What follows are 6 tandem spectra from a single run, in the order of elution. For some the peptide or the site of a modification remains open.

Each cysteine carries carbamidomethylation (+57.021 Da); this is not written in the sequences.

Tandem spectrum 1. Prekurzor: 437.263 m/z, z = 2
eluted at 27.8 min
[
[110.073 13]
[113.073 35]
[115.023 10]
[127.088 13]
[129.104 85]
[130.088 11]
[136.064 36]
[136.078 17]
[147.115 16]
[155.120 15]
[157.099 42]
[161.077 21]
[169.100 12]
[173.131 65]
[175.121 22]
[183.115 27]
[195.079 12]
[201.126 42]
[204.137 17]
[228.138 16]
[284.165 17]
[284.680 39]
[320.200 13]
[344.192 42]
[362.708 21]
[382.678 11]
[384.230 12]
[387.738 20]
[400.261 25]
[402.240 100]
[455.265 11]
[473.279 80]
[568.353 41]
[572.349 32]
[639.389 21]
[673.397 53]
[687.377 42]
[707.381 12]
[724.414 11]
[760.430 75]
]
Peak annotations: none made
Candidate: no reliable match

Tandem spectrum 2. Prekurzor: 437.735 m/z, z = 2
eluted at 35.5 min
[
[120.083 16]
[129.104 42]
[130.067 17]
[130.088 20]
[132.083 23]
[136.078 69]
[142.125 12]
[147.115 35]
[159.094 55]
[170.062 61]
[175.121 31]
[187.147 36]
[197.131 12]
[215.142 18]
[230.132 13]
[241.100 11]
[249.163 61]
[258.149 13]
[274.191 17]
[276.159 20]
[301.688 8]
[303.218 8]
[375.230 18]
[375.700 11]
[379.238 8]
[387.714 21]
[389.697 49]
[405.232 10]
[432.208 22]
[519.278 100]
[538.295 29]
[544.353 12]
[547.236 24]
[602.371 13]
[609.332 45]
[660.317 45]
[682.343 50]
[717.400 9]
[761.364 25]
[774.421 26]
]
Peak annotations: y1 (175.12) | a2 (187.15) | b2-H2O (197.13) | b2 (215.14) | y3 (432.21) | y4 (547.24) | y5 (660.32) | y6 (761.36)
Candidate: LTLDCPR
Conf.: 90%
Theoretical neutral mass: 873.4378 Da | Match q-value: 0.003

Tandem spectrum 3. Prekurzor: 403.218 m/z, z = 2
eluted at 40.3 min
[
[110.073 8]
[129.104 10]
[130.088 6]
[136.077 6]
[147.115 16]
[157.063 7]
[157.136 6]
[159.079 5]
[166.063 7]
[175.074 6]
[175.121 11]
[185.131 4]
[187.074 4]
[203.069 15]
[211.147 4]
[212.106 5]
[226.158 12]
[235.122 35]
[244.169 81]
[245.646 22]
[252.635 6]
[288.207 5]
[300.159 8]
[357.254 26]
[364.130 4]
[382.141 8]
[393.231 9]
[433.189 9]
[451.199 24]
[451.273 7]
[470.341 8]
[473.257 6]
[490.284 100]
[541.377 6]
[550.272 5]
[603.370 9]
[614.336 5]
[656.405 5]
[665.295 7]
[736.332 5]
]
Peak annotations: none made
Candidate: unknown

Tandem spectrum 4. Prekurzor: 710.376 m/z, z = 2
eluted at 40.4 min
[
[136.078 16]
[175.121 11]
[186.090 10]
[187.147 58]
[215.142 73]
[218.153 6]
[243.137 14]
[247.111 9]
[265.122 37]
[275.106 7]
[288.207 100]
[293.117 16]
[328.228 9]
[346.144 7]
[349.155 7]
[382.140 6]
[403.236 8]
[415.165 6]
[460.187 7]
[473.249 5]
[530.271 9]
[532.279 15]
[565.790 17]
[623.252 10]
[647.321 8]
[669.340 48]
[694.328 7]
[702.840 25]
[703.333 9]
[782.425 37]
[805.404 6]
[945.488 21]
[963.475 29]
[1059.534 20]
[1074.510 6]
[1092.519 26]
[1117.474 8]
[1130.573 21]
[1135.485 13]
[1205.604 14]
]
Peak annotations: none made
Candidate: unidentified

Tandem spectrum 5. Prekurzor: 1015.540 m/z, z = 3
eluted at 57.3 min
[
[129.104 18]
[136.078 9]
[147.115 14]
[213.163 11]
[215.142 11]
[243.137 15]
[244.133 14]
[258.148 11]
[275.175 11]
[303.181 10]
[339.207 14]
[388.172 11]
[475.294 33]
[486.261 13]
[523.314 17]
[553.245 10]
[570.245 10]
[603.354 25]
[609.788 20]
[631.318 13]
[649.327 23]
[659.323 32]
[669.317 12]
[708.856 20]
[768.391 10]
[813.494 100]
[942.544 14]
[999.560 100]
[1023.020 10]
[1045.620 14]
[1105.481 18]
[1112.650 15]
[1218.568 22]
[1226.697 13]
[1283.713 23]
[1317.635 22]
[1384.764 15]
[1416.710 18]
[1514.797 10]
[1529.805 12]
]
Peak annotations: none made
Candidate: unassigned

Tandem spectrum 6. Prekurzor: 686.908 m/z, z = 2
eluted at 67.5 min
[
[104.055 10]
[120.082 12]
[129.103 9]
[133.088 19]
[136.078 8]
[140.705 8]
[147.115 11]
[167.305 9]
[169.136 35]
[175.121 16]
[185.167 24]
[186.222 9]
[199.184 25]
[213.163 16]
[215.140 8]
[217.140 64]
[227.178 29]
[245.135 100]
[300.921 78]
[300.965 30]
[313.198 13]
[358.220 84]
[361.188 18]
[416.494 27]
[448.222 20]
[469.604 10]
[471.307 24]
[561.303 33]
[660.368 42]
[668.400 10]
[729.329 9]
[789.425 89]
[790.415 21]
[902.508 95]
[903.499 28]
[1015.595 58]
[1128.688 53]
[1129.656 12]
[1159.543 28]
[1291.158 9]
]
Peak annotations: none made
Candidate: unknown

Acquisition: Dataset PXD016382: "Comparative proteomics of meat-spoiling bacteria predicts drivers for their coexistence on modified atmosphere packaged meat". Recorded for this sample: material: bacterial cells; medium: meat simulation medium; time: exponential growth phase. Digestion: trypsin. Fragmentation by HCD; spectra measured on Q Exactive HF-X.